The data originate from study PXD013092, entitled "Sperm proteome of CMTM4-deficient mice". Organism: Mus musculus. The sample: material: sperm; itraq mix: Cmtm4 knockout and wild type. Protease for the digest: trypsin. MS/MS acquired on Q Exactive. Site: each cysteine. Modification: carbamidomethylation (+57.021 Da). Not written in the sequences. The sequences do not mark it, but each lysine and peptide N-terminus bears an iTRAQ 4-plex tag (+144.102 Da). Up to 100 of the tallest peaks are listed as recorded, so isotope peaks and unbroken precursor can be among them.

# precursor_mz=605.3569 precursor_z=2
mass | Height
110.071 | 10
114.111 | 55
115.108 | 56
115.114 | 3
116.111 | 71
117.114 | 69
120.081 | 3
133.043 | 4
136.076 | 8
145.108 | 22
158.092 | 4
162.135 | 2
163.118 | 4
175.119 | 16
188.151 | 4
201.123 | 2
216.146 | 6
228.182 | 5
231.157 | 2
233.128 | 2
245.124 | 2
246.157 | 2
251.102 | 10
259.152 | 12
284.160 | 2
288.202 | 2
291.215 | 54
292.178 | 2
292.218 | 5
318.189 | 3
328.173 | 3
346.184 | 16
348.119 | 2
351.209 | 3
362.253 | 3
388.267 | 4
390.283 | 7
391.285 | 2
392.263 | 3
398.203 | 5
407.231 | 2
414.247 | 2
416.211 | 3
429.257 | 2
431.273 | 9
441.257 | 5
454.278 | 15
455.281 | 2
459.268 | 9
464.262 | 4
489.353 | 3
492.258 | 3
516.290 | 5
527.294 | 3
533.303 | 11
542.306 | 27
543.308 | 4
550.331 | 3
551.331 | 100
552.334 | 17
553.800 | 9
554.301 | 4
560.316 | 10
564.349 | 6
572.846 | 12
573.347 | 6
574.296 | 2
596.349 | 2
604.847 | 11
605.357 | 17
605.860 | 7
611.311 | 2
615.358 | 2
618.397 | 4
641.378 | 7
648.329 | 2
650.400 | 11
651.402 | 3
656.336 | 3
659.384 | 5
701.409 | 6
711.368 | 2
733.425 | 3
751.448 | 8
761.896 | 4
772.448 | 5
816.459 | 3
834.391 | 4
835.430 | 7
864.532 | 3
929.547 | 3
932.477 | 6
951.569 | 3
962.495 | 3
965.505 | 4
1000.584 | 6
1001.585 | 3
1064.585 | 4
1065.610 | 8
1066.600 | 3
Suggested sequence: NSITVPYK
Certainty: 99%
Competing matches: n/a
Intensity explained: 69%
From protein: Transcriptional activator protein Pur-alpha (Pura, P42669)
Protein positions: 254-261
Organism: Mus musculus
Precursor neutral mass: 1208.699 Da
Fragment annotation: 114.111: reporter | 115.108: reporter | 115.114: reporter | 116.111: reporter | 117.114: reporter | 136.076: Y immonium | 145.108: whole tag | 201.123: int SI | 231.157: a1 | 259.152: b1 | 291.215: y1 | 292.218: y1 isotope | 318.189: a2 | 328.173: b2-H2O | 346.184: b2 | 431.273: a3 | 441.257: b3-H2O | 454.278: y2 | 455.281: y2 isotope | 459.268: b3 | 542.306: b4-H2O | 543.308: b4-H2O isotope | 551.331: y3 | 552.334: y3 isotope | 560.316: b4 | 596.349: p-H2O++ | 605.357: p++ | 605.860: p++ isotope | 641.378: b5-H2O | 650.400: y4 | 651.402: y4 isotope | 659.384: b5 | 751.448: y5 | 864.532: y6 | 951.569: y7